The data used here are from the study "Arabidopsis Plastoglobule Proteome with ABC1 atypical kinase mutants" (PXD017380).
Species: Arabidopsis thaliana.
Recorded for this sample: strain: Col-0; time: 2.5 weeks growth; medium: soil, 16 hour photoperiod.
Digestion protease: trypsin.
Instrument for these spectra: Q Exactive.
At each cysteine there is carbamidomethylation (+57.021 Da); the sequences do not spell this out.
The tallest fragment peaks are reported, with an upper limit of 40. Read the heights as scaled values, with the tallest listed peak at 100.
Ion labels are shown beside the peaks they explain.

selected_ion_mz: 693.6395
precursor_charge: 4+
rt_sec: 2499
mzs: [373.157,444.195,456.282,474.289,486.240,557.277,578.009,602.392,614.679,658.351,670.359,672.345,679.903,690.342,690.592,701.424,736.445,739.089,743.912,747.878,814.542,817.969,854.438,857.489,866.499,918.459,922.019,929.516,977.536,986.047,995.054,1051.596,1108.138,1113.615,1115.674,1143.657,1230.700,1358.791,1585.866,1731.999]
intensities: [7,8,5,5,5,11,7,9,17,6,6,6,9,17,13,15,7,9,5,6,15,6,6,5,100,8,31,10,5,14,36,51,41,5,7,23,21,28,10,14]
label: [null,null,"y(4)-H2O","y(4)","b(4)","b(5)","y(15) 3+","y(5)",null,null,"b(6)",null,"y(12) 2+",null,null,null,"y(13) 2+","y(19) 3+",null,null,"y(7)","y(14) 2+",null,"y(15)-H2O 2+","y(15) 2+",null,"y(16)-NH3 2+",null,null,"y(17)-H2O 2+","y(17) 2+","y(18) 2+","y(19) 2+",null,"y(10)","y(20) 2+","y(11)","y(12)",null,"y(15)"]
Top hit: LGEWALLEQPYIKDDSVLVKDLVK, 99%
PTMs: none
Molecular formula: C129H207N29O38
Monoisotopic mass: 2770.5157 Da
Mass error: +4.8 ppm
Matched intensity: 76%
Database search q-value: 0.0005
Precursor neutral mass: 2770.529 Da